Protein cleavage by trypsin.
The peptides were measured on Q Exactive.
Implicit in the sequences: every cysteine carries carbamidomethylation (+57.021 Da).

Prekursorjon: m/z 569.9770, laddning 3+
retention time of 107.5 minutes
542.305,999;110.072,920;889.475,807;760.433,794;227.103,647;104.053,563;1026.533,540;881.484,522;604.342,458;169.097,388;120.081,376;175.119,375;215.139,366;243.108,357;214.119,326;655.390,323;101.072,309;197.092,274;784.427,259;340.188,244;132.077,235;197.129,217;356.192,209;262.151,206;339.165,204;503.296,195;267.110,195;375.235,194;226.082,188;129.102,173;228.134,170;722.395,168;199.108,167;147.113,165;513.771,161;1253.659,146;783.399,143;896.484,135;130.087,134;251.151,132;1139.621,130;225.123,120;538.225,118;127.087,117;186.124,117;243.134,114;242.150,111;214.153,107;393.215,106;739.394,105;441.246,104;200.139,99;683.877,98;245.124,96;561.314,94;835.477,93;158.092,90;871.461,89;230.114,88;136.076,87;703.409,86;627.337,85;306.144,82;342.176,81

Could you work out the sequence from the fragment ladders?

Precursor (3+) at m/z 569.9770: neutral mass 1706.909 Da.

Take water plus a proton (19.018) as the start and read the y series from the C-terminus:
y1 175.119: +156.101 = R
y2 262.151: +87.032 = S
y3 375.235: +113.084 = L/I
y4 503.296: +128.061 = Q
y5 604.342: +101.046 = T
y6 703.409: +99.067 = V
y7 760.433: +57.024 = G
y8 889.475: +129.042 = E
y9 1026.533: +137.058 = H
y10 1139.621: +113.088 = L/I
y11 1253.659: +114.038 = N
Going from the last y ion to the whole peptide (MH+): 454.26 = an unresolved gap

The b series is read from the N-terminus and starts from a proton (1.007):
b2 214.119: +213.112 = a gap, perhaps G + R, or N + V
b3 342.176: +128.057 = Q

Between the cleavages of b 342.176 and y 1253.659, by the precursor mass: 113.09 = L/I

Partial sequence: [gap 213.112]QLNLHEGVTQLSR. Each L may be isoleucine.

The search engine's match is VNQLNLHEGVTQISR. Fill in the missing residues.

VN accounts for the 213.112 gap (calc. 213.111).
The peptide's calculated mass is 1706.906 Da.

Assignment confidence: 99%
Annotation: y1 +R (175.119), y2 +S (262.151), y3 +I (375.235), y4 +Q (503.296), y5 +T (604.342), y6 +V (703.409), y7 +G (760.433), y8 +E (889.475), y9 +H (1026.533), y9++ (513.771), y10 +L (1139.621), y11 +N (1253.659), y11++ (627.337), y12++ +L (683.877), b2 +VN (214.119), b3 +Q (342.176), y1-NH3 (158.092), y2-NH3 (245.124), y8-H2O (871.461), y13-NH3++ (739.394), b2-NH3 (197.092), a2 (186.124), internal LN-CO (200.139), internal QL-CO (214.153), internal LN (228.134), internal TQ (230.114), internal QL (242.150), internal NQ (243.108), internal LH (251.151), internal HE (267.110), internal NQL (356.192), Imm-Q (101.072), Imm-H (110.072)
Apparently also in the isolation window: AGMPELPAAQR [z=2] - y5 (542.305), y6 (655.390), y7 (784.427), y8 (881.484)